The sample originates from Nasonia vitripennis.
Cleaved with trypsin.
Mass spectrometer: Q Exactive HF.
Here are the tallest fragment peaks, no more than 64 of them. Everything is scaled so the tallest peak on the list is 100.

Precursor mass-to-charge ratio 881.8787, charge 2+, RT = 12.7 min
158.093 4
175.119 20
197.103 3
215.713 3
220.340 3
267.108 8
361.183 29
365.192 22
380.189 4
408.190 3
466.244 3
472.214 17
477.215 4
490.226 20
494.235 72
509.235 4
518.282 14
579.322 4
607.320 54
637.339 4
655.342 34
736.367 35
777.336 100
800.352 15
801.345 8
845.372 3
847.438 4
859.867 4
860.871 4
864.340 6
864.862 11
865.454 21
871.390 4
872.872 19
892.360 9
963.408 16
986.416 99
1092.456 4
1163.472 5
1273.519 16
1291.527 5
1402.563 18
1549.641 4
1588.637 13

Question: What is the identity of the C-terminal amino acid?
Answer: R, arginine.

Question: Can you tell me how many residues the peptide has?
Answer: Length: 16 residues.

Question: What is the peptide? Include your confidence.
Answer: GREEQAEADGTEEGER, probability 99%

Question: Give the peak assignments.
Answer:
- 158.09: y1-NH3
- 175.12: y1
- 197.10: b2-NH3
- 361.18: y3
- 472.21: b4
- 490.23: y4
- 777.34: y7
- 800.35: b7
- 871.39: b8
- 872.87: precursor-H2O 2+
- 892.36: y8
- 963.41: y9
- 986.42: b9
- 1092.46: y10
- 1163.47: y11
- 1273.52: b12
- 1291.53: y12
- 1402.56: b13
- 1549.64: y14
- 1588.64: b15

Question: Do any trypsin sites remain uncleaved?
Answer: 1; cleavage was missed after R2.

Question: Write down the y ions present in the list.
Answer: y1, y3, y4, y7, y8, y9, y10, y11, y12 and y14.

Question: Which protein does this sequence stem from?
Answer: Myosin heavy chain, muscle (A0A7M7PYU5), residues 368 to 383 (not unique: other genes encoding it, 29).

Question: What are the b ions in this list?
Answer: b4, b7, b8, b9, b12, b13 and b15.